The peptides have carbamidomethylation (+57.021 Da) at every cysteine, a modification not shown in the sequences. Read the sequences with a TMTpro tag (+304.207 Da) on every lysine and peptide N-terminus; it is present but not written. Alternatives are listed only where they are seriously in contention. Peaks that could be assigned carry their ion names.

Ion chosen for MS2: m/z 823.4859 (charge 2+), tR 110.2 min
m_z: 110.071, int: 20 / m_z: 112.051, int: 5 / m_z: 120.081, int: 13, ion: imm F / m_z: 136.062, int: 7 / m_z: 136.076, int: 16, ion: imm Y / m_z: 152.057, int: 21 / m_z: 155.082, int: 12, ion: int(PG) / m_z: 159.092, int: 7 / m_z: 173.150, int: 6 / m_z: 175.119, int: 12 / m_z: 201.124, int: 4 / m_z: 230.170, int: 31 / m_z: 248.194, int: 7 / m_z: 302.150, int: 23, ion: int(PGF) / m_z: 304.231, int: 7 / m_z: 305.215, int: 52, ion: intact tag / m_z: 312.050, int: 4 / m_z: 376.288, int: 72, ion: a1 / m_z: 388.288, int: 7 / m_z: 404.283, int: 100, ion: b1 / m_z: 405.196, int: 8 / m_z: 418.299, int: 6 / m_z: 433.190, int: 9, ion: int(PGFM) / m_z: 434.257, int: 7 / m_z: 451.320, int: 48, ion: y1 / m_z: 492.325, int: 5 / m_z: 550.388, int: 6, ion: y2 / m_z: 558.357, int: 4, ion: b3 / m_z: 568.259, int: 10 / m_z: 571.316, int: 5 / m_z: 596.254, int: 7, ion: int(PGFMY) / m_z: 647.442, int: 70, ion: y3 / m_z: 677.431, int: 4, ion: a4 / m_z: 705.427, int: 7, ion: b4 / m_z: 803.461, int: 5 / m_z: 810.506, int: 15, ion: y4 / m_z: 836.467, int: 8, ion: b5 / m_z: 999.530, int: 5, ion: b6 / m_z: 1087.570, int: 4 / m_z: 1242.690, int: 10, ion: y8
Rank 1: VPGFMYPVK - 99%
Precursor mass error: +0.8 ppm
Explained intensity: 72%
Backbone bonds with an ion: 7 of 8
Protein: ATP-dependent RNA helicase DHX30 (DHX30, Q7L2E3)
Protein's organism: Homo sapiens
Order not fixed by the main ion series: P2-G3

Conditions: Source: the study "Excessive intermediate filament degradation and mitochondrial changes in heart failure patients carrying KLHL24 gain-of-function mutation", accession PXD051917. Taxon: Homo sapiens. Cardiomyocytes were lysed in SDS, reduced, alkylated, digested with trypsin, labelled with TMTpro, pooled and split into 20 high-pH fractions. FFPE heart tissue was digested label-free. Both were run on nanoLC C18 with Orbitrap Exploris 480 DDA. enzyme=trypsin. Mass spectrometer: Orbitrap Exploris 480. Fragmentation method: HCD.